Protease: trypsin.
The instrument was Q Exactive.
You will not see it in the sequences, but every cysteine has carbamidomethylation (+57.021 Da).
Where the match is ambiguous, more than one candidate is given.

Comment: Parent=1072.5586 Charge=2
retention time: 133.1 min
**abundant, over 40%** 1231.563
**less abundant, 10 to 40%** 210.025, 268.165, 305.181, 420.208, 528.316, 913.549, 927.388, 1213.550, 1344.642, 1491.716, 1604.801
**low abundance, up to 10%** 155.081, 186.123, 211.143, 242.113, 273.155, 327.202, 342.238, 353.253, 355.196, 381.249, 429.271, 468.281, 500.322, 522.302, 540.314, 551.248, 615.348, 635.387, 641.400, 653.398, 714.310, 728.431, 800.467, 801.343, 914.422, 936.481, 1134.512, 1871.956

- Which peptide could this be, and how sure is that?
  GKSPGIIFIPGYLSYMN[+0.9840]GTK (near certain, 99%)

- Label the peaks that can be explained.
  {"155.08": "internal PG", "186.12": "b2", "211.14": "internal IP", "242.11": "internal SPG", "268.17": "internal PGI", "273.16": "b3", "305.18": "y3", "355.20": "internal SPGI", "381.25": "internal PGII", "420.21": "y4", "522.30": "b6-H2O", "528.32": "internal PGIIF", "540.31": "b6", "551.25": "y5", "635.39": "b7-H2O", "641.40": "internal PGIIFI", "653.40": "b7", "714.31": "y6", "800.47": "b8", "801.34": "y7", "913.55": "b9", "914.42": "y8", "936.48": "y17^2", "1134.51": "y10", "1213.55": "y11-H2O", "1231.56": "y11", "1344.64": "y12", "1491.72": "y13", "1604.80": "y14", "1871.96": "y17"}

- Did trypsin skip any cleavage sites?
  1, located after K2.

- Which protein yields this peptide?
  Palmitoyl-protein thioesterase ABHD10, mitochondrial (ABHD10, Q9NUJ1, Homo sapiens), residues 73 to 92.

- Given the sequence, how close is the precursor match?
  The expected m/z is 1072.5585, making the error +0.1 ppm.

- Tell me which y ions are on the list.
  y3, y4, y5, y6, y7, y8, y10, y11, y12, y13, y14 and y17.